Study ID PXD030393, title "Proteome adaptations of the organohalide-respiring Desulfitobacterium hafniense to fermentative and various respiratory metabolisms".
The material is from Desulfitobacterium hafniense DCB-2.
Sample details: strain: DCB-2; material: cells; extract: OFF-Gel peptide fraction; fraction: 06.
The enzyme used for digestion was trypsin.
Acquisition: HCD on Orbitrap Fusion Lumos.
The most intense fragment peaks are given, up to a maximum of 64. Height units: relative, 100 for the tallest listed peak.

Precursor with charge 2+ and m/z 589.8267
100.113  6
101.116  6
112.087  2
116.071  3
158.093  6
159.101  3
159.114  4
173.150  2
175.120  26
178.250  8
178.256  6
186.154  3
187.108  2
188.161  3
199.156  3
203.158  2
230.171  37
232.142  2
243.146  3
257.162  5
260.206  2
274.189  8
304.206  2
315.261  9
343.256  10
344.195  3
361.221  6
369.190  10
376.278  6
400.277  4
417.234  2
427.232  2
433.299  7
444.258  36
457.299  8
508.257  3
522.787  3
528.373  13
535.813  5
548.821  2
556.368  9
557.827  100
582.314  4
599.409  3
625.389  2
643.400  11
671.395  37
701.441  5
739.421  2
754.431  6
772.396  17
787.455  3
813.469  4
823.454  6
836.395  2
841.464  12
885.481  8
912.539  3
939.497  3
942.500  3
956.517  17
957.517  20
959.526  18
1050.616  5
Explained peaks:
* 175.120 = y1 +R
* 274.189 = y2 +V
* 361.221 = y3 +S
* 508.257 = y4 +M[Oxidation]
* 836.395 = y8
* 343.256 = b1 +[TMT6plex]-L
* 400.277 = b2 +G
* 457.299 = b3 +G
* 556.368 = b4 +V
* 671.395 = b5 +D
* 158.093 = y1-NH3
* 257.162 = y2-NH3
* 344.195 = y3-NH3
* 444.258 = y4-CH4SO
* 772.396 = y8-CH4SO
* 754.431 = b6-CH4SO
* 841.464 = b7-CH4SO
* 315.261 = a1
* 528.373 = a4
* 643.400 = a5
* 557.827 = p-CH4SO 2+
* 112.087 = imm. R-NH3
* 230.171 = tag ion
Match: [TMT6plex]-LGGVDM[Oxidation]SVR [near certain, 99%]
Mods: a TMT 6/10/11-plex tag on the N-terminus and oxidation on M6 | Formula: C46[13C]4H88N13[15N]O16S | Calculated mass: 1177.6328 Da | Mass error: +5.1 ppm | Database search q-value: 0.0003 | Protein: LiaI-LiaF-like transmembrane region domain-containing protein (Dhaf_1234, B8G176) | Position in protein: 116-124 | Taxon: Desulfitobacterium hafniense | Observed mass: 1177.639 Da | Cleavage: one end was not made by the enzyme | Residues whose order the peaks leave open: none